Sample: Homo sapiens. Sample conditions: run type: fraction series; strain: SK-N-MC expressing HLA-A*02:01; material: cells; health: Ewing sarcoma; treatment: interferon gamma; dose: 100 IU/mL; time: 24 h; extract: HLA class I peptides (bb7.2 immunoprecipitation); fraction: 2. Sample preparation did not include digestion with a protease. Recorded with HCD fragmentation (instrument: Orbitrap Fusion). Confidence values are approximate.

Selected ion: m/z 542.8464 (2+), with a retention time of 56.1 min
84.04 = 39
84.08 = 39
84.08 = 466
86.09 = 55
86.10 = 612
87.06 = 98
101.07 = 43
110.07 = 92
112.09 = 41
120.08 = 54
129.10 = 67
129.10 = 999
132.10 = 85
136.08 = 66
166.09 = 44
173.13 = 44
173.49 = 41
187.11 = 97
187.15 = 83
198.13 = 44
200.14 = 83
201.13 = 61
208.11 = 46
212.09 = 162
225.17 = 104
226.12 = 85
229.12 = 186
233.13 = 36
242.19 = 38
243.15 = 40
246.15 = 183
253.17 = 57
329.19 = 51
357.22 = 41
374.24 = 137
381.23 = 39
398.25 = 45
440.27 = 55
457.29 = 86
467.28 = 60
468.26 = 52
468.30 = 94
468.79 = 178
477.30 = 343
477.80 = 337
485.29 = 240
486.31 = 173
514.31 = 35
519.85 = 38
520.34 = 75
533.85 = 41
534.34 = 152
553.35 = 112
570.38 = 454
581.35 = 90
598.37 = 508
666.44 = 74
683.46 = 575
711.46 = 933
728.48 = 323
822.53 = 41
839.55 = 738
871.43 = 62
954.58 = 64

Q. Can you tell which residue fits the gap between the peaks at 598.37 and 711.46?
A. The residue mass of leucine or isoleucine (L/I) is 113.08, which matches the gap of 113.09.

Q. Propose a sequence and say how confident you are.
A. RLQSLIKNI - high, 99%

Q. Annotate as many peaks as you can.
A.
y1	132.10
y2	246.15
y3	374.24
b3	398.25
b4	485.29
b4++	243.15
b5	598.37
b6	711.46
b7	839.55
b8++	477.30
y2-NH3	229.12
y3-NH3	357.22
b2-NH3	253.17
b3-NH3	381.23
b4-H2O	467.28
b4-NH3	468.26
b5-NH3	581.35
b7-NH3	822.53
b8-H2O++	468.30
b8-NH3++	468.79
a4	457.29
a5	570.38
a6	683.46
precursor-H2O++	533.85
precursor-NH3++	534.34
int(SL-CO)	173.13
int(SL)	201.13
int(IK)	242.19
int(LQS)	329.19
imm Q-NH3	84.04
imm K-NH3	84.08
imm L/I	86.10
imm N	87.06
imm Q	101.07
imm R-NH3	112.09

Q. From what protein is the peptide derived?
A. Helicase-like transcription factor (HLTF, Q14527), residues 632 to 640.

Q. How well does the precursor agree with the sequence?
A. We calculate m/z 542.8455, so the error is +1.7 ppm.

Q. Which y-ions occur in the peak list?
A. y1, y2 and y3.